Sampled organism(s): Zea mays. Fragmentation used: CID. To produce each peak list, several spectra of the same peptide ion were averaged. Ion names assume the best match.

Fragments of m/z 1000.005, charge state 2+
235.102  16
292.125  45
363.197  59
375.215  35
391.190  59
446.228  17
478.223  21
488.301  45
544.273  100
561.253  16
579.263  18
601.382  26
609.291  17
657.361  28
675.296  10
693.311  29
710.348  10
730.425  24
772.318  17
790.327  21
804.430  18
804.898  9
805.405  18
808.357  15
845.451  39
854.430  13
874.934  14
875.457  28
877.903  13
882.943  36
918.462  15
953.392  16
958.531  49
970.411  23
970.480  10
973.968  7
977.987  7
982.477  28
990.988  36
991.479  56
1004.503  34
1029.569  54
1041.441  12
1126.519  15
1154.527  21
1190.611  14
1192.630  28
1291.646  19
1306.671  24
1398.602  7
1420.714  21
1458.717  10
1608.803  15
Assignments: 375.215 is y3 +EVK; 488.301 is y4 +L; 601.382 is y5 +I; 730.425 is y6 +E; 845.451 is y7 +D; 958.531 is y8 +L; 1029.569 is y9 +A; 1192.630 is y10 +Y; 1306.671 is y11 +N; 1420.714 is y12 +N; 1608.803 is y14 +ST; 804.898 is y14 2+; 854.430 is y15 2+ +V; 882.943 is y16 2+ +G; 918.462 is y17 2+ +A; 235.102 is b2 +YA; 292.125 is b3 +G; 391.190 is b4 +V; 478.223 is b5 +S; 579.263 is b6 +T; 693.311 is b7 +N; 970.411 is b9 +NY; 1041.441 is b10 +A; 1154.527 is b11 +L; 1398.602 is b13 +DE; 561.253 is b6-H2O; 675.296 is b7-H2O; 790.327 is b8-NH3; 953.392 is b9-NH3; 363.197 is a4; 990.988 is precursor-H2O 2+; 991.479 is precursor-NH3 2+; 805.405 is y14 2+ isotope
Call: YAGVSTNNYALDEILEVK (99%)
Formula: C89H139N21O31 | Intensity explained: 69% | Cleavages seen: 15 of 17 | Order not shown by the fragments: E16-K18